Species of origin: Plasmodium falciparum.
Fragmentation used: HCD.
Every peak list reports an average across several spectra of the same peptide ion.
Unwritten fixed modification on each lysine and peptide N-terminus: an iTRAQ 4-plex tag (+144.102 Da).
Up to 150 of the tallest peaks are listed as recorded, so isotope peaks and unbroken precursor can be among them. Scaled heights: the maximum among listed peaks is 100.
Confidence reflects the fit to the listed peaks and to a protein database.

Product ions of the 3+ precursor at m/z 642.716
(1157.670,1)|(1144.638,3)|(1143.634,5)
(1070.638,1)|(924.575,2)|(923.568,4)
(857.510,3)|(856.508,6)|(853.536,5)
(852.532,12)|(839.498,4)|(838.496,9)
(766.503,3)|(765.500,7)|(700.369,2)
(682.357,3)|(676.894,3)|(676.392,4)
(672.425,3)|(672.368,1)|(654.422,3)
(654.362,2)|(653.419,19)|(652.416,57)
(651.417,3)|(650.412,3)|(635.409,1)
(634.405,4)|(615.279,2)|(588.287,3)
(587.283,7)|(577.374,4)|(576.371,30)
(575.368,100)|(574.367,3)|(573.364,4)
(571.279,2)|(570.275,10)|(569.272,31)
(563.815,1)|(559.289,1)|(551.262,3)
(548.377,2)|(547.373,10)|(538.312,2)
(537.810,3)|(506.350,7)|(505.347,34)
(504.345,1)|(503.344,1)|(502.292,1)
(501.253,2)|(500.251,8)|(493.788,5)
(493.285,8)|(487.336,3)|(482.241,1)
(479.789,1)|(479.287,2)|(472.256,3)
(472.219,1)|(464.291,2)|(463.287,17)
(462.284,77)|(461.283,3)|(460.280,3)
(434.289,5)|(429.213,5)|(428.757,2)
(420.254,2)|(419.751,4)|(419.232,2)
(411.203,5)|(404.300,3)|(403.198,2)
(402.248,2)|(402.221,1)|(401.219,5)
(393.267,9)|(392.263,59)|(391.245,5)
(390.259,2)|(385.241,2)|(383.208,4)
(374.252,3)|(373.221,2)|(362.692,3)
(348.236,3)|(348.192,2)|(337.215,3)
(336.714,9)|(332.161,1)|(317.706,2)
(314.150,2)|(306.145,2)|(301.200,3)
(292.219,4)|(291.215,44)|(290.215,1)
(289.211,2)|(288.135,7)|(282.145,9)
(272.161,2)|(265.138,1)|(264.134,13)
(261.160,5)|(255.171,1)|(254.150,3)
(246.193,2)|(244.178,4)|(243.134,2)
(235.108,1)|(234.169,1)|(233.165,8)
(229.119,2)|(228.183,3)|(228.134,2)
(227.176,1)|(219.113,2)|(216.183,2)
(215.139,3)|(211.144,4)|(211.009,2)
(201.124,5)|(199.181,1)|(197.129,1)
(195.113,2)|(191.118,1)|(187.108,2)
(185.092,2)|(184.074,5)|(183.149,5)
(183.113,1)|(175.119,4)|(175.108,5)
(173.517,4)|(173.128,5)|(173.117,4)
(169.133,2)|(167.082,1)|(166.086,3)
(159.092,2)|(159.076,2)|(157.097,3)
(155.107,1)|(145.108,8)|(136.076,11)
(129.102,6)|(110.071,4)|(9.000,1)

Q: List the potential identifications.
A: VFAIPPSFASIFLTK
Estimated probability: 99%
Other contenders: none in contention

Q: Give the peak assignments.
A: 145.108 [tag ion], 157.097 [internal-PS-CO], 159.076 [internal-AS], 167.082 [internal-PS-H2O], 173.128 [internal-SI-CO], 183.113 [internal-SI-H2O], 183.149 [internal-IP-CO], 185.092 [internal-PS], 191.118 [internal-FA-CO], 195.113 [internal-PP], 197.129 [internal-LT-H2O], 201.124 [internal-SI], 211.144 [internal-IP], 215.139 [internal-LT], 216.183 [a1], 219.113 [internal-FA], 233.165 [internal-IF-CO], 234.169 [internal-IF-CO isotope], 235.108 [internal-SF], 244.178 [b1], 254.150 [internal-ASI-H2O], 261.160 [internal-IF], 264.134 [internal-PPS-H2O], 265.138 [internal-PPS-H2O isotope], 272.161 [internal-ASI], 282.145 [internal-PPS], 288.135 [internal-SFA-H2O], 291.215 [y1], 292.219 [y1 isotope], 306.145 [internal-SFA], 314.150 [internal-PSF-H2O], 317.706 [y4-H2O(2+)], 332.161 [internal-PSF], 348.192 [internal-SIF], 374.252 [y2-H2O], 391.245 [b2], 392.263 [y2], 393.267 [y2 isotope], 403.198 [internal-PSFA], 419.232 [internal-FASI], 429.213 [internal-PPSF], 434.289 [a3], 461.283 [internal-SIFL], 462.284 [b3], 463.287 [b3 isotope], 464.291 [b3 2nd isotope], 487.336 [y3-H2O], 500.251 [internal-PPSFA], 501.253 [internal-PPSFA isotope], 505.347 [y3], 506.350 [y3 isotope], 547.373 [a4], 548.377 [a4 isotope], 575.368 [b4], 576.371 [b4 isotope], 577.374 [b4 2nd isotope], 587.283 [internal-PPSFAS], 588.287 [internal-PPSFAS isotope], 634.405 [y4-H2O], 635.409 [y4-H2O isotope], 652.416 [y4], 653.419 [y4 isotope], 654.422 [y4 2nd isotope], 672.425 [b5], 676.392 [y11(2+)], 676.894 [y11(2+) isotope], 765.500 [y5], 766.503 [y5 isotope], 838.496 [b7-H2O], 839.498 [b7-H2O isotope], 852.532 [y6], 853.536 [y6 isotope], 856.508 [b7], 857.510 [b7 isotope], 923.568 [y7], 924.575 [y7 isotope], 1070.638 [y8], 1143.634 [b10-H2O], 1144.638 [b10-H2O isotope], 1157.670 [y9]

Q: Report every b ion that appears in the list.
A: b1, b2, b3, b4, b5 and b7.

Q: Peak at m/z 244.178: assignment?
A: m/z 244.178 = b1; the first residue (V), charge 1+.

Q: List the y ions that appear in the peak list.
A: y1, y2, y3, y4, y5, y6, y7, y8, y9 and y11.